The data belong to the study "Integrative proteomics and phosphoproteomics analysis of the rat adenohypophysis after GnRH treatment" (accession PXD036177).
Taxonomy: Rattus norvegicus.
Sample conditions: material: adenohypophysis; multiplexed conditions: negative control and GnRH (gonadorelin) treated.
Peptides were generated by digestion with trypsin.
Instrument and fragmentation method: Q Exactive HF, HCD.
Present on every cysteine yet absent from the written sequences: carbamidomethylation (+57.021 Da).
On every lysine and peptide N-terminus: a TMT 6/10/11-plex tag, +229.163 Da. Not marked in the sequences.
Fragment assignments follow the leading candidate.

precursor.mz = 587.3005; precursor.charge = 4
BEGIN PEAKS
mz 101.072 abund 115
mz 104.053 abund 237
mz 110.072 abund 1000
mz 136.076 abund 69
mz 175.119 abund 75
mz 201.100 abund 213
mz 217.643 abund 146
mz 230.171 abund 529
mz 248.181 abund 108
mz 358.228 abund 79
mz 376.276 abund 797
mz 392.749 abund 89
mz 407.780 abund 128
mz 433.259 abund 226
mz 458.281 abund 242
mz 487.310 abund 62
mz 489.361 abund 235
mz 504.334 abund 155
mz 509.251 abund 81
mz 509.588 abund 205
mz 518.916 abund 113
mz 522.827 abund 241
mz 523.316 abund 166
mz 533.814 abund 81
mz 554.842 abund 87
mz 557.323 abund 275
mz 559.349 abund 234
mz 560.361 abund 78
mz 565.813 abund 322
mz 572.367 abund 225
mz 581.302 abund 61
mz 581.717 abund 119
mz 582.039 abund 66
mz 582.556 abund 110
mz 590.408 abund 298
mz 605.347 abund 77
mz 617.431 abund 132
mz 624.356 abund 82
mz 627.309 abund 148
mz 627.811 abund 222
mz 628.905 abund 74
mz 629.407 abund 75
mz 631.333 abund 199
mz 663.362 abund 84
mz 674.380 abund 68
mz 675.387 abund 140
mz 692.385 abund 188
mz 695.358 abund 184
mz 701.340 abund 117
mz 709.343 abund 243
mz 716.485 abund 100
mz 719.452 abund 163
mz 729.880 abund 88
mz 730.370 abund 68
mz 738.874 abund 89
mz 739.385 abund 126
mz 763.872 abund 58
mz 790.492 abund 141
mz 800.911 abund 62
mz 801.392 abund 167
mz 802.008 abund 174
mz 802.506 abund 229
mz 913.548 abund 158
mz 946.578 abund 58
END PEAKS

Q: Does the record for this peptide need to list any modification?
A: Yes, the peptide has oxidation on M4 and oxidation on M16.

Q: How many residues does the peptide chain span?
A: The peptide is 17 residues long.

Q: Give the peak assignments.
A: 101.072 imm. Q, 104.053 imm. M, 230.171 tag ion, 376.276 y1, 523.316 y2, 560.361 y3-CH4SO, 565.813 b9^2, 624.356 y3, 631.333 b10^2, 675.387 y4-CH4SO, 695.358 b11^2, 729.880 b12-H2O^2, 730.370 b12-NH3^2, 738.874 b12^2, 739.385 y4

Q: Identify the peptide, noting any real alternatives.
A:
- GRPM[Oxidation]VISSGMQSMDTM[Oxidation]K (probable, 95%)
- GRPMVISSGM[Oxidation]QSMDTM[Oxidation]K (unlikely, 5%)
Positional isomers that this scan does not fully resolve.

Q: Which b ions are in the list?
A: b9, b10, b11 and b12.